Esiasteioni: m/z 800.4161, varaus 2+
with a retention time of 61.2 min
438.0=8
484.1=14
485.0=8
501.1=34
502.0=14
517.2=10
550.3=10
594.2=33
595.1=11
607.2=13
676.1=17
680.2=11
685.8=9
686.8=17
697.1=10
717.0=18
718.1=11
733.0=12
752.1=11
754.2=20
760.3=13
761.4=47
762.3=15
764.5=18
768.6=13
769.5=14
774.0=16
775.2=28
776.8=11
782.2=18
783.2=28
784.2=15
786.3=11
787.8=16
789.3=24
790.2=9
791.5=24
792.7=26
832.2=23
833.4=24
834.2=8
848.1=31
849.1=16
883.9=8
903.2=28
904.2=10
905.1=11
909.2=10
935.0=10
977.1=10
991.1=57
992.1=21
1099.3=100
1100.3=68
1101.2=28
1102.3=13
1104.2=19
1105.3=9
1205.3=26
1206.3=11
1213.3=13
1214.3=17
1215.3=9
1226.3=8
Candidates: {"LDSANPVADAESIVAK": "confident, 99%"}
Modifications: none; Monoisotopic mass: 1598.8152 Da; Error: +1.5 ppm; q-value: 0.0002; Residues whose order the peaks leave open: L1-A4, P6-V7, D9-E11, S12-K16
Peak assignments: 517.2 (y5) | 832.2 (y8) | 903.2 (y9) | 1099.3 (y11) | 550.3 (y11^2+) | 1213.3 (y12) | 607.2 (y12^2+) | 501.1 (b5) | 697.1 (b7) | 484.1 (b5-17) | 680.2 (b7-17) | 502.0 (b5 13C) | 904.2 (y9 13C) | 1100.3 (y11 13C)

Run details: Enzyme used for proteolysis: trypsin. Fragmentation: CID. Expect fragment mass errors of up to 0.5 m/z.